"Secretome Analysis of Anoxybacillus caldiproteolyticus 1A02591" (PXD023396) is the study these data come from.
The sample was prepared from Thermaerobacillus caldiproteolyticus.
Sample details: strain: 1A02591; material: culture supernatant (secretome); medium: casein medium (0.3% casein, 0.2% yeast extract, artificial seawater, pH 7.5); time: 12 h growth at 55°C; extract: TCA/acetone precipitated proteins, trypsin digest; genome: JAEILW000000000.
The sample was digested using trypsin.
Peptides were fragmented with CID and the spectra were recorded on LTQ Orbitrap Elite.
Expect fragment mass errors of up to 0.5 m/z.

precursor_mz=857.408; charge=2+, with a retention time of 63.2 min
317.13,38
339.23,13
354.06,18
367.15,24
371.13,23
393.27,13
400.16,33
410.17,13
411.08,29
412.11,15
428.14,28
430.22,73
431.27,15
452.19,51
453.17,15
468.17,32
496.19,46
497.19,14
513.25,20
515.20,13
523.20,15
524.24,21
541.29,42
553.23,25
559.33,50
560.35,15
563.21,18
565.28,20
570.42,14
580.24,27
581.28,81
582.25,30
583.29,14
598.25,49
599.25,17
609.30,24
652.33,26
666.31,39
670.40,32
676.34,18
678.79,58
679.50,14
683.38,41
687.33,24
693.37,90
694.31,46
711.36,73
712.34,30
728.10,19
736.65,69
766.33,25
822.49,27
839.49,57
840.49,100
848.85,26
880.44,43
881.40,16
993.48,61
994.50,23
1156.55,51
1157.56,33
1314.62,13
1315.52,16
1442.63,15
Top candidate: GWNSLYLNNHDQPR - almost certain, 99%
Modified residues: none; Calculated mass: 1712.8019 Da; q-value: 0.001; Protein match: oligo-1,6-glucosidase (HNR31_001490, A0A7W0C023); Position in protein: 320-333; Organism: Thermaerobacillus caldiproteolyticus
Peak assignments: 400.16 = y3, 428.14 = b4-NH3, 515.20 = y4, 541.29 = b5-NH3, 652.33 = y5, 678.79 = y11^2, 693.37 = a6, 766.33 = y6, 880.44 = y7, 881.40 = y7 13C, 993.48 = y8, 994.50 = y8 13C, 1156.55 = y9, 1157.56 = y9 13C, 1314.62 = b11, 1442.63 = b12